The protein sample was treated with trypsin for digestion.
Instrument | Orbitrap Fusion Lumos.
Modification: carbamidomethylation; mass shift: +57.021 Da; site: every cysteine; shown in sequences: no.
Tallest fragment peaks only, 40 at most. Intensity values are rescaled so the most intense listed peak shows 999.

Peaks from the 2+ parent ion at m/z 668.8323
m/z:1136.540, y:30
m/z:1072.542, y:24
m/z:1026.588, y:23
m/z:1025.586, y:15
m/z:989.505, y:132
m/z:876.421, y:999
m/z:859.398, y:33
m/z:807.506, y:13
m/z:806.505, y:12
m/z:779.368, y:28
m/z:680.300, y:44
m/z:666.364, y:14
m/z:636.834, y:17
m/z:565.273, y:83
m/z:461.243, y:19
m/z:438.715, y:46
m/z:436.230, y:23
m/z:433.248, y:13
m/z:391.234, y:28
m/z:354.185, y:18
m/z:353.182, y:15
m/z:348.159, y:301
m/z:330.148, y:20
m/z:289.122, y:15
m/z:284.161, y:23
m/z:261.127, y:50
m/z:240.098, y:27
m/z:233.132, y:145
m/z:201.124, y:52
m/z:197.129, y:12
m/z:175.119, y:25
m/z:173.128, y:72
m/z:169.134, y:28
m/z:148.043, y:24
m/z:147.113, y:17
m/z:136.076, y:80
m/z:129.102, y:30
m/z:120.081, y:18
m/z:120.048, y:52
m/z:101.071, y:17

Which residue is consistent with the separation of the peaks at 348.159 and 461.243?
Difference 113.084, in line with leucine or isoleucine (L/I) (residue mass 113.084).

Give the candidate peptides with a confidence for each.
1. SLM[Oxidation]IPVDEFNR, firm

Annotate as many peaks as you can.
y7 876.421
b3 348.159
internal-LM[Oxidation]-CO 233.132
y8 989.505
y4 565.273
a2 173.128
b2 201.124
internal-LM[Oxidation] 261.127
y7^2 438.715
y5 680.300
y7-NH3 859.398
y9 1136.540
internal-PV-CO 169.134
y6 779.368
y1 175.119
y9-CH4SO 1072.542
y3 436.230
b3-CH4SO 284.161
b3-H2O 330.148
b4 461.243
Imm-F 120.081
precursor-CH4SO^2 636.834
a4 433.248
internal-PV 197.129

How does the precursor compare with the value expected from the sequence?
Taking 668.8319 as the calculated m/z, the error equals +0.6 ppm.

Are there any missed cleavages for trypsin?
No site was missed.

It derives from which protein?
Type IX secretion system protein PorV domain-containing protein (CTM53_03935, A0A2G9IGI5), residues 238 to 248 (other genes whose proteins hold it: 9).

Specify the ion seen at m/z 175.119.
Ion y1 is the peak at m/z 175.119: the last residue (R), charge 1+.